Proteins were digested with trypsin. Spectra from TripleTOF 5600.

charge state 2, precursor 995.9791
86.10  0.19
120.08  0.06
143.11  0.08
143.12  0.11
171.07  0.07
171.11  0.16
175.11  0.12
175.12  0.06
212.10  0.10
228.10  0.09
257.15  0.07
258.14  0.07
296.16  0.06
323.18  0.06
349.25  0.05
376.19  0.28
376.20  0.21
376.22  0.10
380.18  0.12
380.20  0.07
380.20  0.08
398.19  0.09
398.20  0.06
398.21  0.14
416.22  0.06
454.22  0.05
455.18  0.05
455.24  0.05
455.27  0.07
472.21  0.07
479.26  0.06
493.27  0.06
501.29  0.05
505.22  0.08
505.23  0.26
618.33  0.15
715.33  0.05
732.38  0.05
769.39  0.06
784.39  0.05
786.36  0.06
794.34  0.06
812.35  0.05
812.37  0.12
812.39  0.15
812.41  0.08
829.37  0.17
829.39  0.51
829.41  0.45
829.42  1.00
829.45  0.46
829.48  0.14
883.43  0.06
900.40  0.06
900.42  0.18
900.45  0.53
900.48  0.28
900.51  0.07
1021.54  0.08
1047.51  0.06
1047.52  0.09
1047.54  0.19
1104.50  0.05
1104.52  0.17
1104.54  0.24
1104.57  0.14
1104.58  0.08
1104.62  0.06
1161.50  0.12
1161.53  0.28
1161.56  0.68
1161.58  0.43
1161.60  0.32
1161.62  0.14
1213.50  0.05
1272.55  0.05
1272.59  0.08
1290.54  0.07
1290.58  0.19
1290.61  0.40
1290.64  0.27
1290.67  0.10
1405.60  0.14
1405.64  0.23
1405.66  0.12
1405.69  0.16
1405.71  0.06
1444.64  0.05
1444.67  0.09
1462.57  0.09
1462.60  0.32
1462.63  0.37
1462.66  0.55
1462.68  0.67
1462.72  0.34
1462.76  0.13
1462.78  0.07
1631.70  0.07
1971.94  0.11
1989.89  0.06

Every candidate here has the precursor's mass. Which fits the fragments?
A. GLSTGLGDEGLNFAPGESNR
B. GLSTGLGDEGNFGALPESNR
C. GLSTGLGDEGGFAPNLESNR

Best fit: C
Tally of matched b and y ions: 11 for A, 11 for B and 15 for C.

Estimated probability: 0.99
Peak identities: {"175.12": "y_1", "376.19": "y_3", "505.23": "y_4", "618.33": "y_5", "829.42": "y_7", "900.45": "y_8", "1047.52": "y_9", "1104.54": "y_10", "1161.56": "y_11", "1290.61": "y_12", "1405.64": "y_13", "1462.66": "y_14", "171.11": "b_2", "258.14": "b_3", "416.22": "b_5", "715.33": "y_6-NH3", "812.39": "y_7-NH3", "883.43": "y_8-NH3", "1272.59": "y_12-H2O", "1444.64": "y_14-H2O", "398.21": "b_5-H2O", "812.37": "b_9-H2O", "86.10": "imm. L/I", "120.08": "imm. F"}